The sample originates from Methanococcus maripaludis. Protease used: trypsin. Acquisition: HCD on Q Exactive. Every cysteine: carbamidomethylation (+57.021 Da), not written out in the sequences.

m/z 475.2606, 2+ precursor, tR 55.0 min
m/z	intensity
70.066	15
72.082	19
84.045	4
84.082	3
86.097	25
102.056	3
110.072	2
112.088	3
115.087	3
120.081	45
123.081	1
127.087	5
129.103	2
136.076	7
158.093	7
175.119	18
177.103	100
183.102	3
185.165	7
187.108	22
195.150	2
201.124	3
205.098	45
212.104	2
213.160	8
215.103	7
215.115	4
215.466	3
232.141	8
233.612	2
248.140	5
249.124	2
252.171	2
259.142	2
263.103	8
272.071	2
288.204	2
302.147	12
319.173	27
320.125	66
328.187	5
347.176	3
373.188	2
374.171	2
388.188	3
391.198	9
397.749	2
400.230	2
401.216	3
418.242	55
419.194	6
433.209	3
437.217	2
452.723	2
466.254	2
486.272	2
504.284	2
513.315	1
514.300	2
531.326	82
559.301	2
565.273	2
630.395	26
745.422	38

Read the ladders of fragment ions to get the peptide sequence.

Since the precursor at m/z 475.2606 has charge 2+, its neutral mass is 948.507 Da.

The y ladder begins at 19.018 (water plus a proton) and is read from the C-terminus:
y1 175.119: +156.101 = R
y2 232.141: +57.022 = G
y3 319.173: +87.032 = S
y4 418.242: +99.069 = V
y5 531.326: +113.084 = L/I
y6 630.395: +99.069 = V
y7 745.422: +115.027 = D
Intact peptide (MH+) less the final y ion: 204.09 = a gap that could be F + G

b ions in order from the N-terminus, measured from a proton (1.007):
b2 205.098: +204.091 = a gap that could be F + G
b3 320.125: +115.027 = D
b4 419.194: +99.069 = V

Sequence with mass gaps: (204.091 Da)DVLVSGR. Each L may be isoleucine.

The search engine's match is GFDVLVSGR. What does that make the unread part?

204.091 = GF (calculated 204.090)
Total: 948.503 Da calculated, 948.507 Da from the precursor.

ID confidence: 99%
Ions assigned: 72.082 is V immonium; 86.097 is L/I immonium; 112.088 is R-NH3 immonium; 120.081 is F immonium; 158.093 is y1-NH3; 175.119 is y1; 177.103 is a2; 185.165 is internal VL-CO; 187.108 is internal VS; 205.098 is b2; 213.160 is internal VL; 215.103 is internal DV; 215.115 is y2-NH3; 232.141 is y2; 263.103 is internal FD; 302.147 is y3-NH3; 319.173 is y3; 320.125 is b3; 328.187 is internal DVL; 391.198 is a4; 400.230 is y4-H2O; 401.216 is y4-NH3; 418.242 is y4; 419.194 is b4; 466.254 is precursor-H2O^2; 513.315 is y5-H2O; 514.300 is y5-NH3; 531.326 is y5; 630.395 is y6; 745.422 is y7